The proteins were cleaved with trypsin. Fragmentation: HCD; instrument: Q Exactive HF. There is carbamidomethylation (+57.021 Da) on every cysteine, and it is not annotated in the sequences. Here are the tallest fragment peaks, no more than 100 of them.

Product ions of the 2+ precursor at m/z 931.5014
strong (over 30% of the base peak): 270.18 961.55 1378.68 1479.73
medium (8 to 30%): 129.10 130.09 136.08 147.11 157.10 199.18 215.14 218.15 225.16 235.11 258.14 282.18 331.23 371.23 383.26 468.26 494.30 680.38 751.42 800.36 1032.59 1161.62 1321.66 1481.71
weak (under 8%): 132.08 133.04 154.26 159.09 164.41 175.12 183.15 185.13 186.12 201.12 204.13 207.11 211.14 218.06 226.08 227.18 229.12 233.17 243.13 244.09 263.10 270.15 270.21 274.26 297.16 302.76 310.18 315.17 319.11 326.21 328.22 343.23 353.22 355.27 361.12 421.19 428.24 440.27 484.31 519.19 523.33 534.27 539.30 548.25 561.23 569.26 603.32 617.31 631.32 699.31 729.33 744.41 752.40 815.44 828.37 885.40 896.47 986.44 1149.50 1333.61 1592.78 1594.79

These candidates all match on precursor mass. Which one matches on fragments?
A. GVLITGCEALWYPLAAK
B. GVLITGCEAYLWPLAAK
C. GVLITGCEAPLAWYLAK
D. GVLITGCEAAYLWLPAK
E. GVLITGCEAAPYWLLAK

Choice C (GVLITGCEAPLAWYLAK).

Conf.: very high
Annotation:
- a2, 129.10
- y1-NH3, 130.09
- imm. C(cam), 133.04
- imm. Y, 136.08
- y1, 147.11
- b2, 157.10
- imm. W, 159.09
- PL-CO internal, 183.15
- LA internal, 185.13
- LI-CO internal, 199.18
- y2-NH3, 201.12
- PL internal, 211.14
- IT internal, 215.14
- GC internal, 218.06
- y2, 218.15
- LI internal, 227.18
- b3, 270.18
- APL internal, 282.18
- TGC internal, 319.11
- LIT internal, 328.22
- y3, 331.23
- APLA internal, 353.22
- a4, 355.27
- CEA internal, 361.12
- b4, 383.26
- AWY internal, 421.19
- PLAW internal, 468.26
- b5, 484.31
- y4, 494.30
- b6-H2O, 523.33
- LAWY internal, 534.27
- PLAWY internal, 631.32
- y5, 680.38
- PLAWYL internal, 744.41
- y8, 961.55
- y9, 1032.59
- y10, 1161.62
- y11, 1321.66
- y12, 1378.68
- y13, 1479.73